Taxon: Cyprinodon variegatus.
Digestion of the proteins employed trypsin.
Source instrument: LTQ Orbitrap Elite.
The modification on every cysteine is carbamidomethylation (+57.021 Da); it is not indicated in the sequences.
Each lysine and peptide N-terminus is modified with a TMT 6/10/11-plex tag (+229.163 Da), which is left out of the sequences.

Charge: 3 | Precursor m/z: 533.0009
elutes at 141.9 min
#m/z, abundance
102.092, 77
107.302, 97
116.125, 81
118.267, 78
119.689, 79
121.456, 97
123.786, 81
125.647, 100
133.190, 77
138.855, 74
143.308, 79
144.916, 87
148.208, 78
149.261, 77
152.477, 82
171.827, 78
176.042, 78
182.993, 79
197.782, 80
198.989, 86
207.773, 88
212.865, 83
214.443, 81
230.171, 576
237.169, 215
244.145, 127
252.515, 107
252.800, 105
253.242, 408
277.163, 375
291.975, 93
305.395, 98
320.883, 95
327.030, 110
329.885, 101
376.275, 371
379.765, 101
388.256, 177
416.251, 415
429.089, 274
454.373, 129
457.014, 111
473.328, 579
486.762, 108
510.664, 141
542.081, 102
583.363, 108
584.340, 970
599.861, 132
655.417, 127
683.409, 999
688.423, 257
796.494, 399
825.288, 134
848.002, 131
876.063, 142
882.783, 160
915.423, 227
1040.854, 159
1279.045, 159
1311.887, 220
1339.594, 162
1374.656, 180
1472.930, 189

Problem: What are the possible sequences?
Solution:
- WPAVLITNPK (99%)

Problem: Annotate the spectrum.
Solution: 376.28 y1; 473.33 y2; 237.17 y2(2+); 688.42 y4; 416.25 b1; 584.34 b3; 683.41 b4; 796.49 b5; 388.26 a1; 655.42 a4; 230.17 cleaved tag